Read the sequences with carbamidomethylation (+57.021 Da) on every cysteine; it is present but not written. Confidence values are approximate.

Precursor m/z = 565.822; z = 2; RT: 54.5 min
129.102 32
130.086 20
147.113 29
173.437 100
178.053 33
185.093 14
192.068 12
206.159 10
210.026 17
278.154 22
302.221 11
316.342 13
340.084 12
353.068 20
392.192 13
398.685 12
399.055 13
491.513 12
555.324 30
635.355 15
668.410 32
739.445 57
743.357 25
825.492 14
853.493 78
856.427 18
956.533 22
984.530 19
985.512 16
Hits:
1) REVAVLANMK | very strong
Elemental formula: C48H87N15O14S | Calculated mass: 1129.6278 Da | Explained intensity: 51% | Bond coverage: 5 of 9 | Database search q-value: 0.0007 | Source protein: Serine/threonine-protein kinase Nek1 (Nek1, P51954) | Organism: Mus musculus
Fragment assignments:
129.102,y1-H2O
130.086,y1-NH3
147.113,y1
278.154,y2
392.192,y3
555.324,b5
668.410,b6
739.445,b7
825.492,a8
853.493,b8
956.533,y9-H2O
984.530,b9

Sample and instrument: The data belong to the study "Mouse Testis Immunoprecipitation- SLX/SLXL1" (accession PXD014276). Sample origin: Mus musculus. Sample details: material: testis lysate; treatment: SLX/SLXL1 antibody immunoprecipitation. The digest was prepared with trypsin. Fragmentation by HCD.